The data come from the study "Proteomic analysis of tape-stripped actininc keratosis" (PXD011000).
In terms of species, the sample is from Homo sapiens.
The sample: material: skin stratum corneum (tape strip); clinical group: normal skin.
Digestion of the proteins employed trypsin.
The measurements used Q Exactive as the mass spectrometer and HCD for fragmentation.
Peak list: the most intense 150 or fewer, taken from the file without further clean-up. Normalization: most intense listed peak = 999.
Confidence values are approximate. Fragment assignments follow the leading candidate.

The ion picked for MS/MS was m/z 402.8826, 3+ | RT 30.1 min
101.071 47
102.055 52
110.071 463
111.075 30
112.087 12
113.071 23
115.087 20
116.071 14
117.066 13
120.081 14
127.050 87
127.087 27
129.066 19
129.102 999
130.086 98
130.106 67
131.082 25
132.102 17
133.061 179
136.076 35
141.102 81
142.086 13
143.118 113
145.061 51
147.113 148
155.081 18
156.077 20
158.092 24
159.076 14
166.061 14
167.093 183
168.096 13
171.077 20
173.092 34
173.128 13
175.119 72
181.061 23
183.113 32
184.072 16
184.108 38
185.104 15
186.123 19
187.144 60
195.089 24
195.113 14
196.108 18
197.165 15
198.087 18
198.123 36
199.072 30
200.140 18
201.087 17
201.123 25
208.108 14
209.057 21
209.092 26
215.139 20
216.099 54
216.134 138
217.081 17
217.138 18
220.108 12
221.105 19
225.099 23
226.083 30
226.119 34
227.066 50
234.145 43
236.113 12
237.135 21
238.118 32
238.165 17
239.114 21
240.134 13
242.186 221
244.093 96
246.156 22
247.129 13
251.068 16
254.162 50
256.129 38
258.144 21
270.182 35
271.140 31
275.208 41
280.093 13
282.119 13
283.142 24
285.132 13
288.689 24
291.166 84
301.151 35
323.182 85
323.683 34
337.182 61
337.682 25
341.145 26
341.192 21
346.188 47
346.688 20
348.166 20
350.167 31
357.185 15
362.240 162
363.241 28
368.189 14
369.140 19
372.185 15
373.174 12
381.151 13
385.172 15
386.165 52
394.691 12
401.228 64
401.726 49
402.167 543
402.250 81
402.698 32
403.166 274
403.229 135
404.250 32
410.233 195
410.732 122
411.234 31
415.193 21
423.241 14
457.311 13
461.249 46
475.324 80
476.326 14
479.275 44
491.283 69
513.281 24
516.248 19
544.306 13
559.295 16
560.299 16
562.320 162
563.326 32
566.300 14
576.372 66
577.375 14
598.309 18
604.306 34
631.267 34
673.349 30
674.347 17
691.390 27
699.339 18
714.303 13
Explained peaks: y1 = 147.113, y2 = 275.208, y3 = 362.240, y4 = 475.324, y4²⁺ = 238.165, y5 = 576.372, y5²⁺ = 288.689, b2 = 301.151, b3 = 415.193, b5 = 631.267, y1-H2O = 129.102, y1-NH3 = 130.086, y4-H2O = 457.311, b2-H2O = 283.142, b6-H2O = 714.303, a1 = 145.061, y1-H2O M+1 = 130.106, y3 M+1 = 363.241, y4 M+1 = 476.326, y5 M+1 = 577.375
Proposed peptide: (cam)-DKNTDTLSKK (confidence 0.35)
Neutral mass: 1205.626 Da